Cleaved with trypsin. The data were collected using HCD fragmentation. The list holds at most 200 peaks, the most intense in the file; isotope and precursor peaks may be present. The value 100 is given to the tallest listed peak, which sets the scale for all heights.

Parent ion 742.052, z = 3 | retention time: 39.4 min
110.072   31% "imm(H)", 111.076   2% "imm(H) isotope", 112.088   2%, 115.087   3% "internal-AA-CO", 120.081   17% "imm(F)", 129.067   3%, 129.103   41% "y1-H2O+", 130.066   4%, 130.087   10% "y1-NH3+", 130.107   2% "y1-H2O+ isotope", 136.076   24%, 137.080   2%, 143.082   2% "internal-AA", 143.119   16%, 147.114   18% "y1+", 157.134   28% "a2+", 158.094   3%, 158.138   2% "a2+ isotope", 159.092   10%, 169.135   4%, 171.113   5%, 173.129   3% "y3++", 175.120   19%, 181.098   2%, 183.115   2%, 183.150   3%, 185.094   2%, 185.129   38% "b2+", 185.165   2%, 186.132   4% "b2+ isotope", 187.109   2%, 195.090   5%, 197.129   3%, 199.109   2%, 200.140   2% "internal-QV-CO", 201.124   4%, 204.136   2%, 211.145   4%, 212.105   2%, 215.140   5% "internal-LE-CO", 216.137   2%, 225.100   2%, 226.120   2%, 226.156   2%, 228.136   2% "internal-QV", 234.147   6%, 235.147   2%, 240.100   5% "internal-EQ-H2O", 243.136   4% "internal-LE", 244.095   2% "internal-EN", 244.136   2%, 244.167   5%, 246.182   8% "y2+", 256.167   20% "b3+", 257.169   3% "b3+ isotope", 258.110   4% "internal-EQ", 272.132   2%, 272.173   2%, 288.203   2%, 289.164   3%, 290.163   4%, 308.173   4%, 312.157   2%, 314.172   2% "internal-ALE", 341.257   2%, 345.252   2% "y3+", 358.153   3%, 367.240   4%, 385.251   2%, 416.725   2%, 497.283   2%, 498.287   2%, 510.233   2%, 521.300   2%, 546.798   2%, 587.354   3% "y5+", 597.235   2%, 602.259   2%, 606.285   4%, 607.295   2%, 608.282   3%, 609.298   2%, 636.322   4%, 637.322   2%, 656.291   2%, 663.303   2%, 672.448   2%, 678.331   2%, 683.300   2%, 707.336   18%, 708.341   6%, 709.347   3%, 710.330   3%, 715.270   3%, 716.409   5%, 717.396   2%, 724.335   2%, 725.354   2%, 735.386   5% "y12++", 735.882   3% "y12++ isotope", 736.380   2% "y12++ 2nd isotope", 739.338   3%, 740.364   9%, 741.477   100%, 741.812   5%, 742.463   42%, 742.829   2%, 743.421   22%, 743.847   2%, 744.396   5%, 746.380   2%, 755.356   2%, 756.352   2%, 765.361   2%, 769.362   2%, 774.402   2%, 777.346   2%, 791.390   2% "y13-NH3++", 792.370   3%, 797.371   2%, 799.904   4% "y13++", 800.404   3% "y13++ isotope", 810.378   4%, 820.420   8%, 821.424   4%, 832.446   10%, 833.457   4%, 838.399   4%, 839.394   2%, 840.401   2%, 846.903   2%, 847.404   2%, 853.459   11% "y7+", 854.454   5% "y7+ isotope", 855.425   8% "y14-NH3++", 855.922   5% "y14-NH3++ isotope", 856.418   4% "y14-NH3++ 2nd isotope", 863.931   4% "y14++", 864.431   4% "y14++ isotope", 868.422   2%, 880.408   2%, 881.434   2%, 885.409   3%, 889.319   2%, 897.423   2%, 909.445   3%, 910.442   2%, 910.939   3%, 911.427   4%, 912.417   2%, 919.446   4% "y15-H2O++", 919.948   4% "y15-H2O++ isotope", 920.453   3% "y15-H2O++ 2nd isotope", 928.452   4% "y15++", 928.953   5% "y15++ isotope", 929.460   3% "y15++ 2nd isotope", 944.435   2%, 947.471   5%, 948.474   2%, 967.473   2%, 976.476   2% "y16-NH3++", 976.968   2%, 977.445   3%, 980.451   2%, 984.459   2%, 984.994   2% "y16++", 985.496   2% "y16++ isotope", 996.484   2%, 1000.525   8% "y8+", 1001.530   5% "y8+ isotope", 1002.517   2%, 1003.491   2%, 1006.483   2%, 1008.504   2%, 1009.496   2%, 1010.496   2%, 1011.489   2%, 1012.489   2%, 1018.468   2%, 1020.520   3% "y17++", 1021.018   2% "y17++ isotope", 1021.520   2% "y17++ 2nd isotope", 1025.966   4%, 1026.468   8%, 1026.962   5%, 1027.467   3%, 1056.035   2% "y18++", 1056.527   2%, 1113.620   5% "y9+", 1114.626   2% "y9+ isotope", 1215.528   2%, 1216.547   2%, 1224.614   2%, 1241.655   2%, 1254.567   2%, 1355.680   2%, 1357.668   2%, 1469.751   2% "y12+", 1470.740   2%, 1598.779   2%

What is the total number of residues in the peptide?
Number of residues: 19.

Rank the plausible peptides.
IAALEQENNQLFHENQVVK
Reliability: 0.99
Probable co-eluting peptide: GIHSDVSNVVHGDEFEYKDPVDSSISK/4 at m/z 740.86, with b2+ 171.113, y2+ 234.147, b3+ 308.173, b5+ 510.233, b6+ 609.298, y6+ 636.322, b8+ 810.378, y8+ 832.446, b9+ 909.445, y9+ 947.471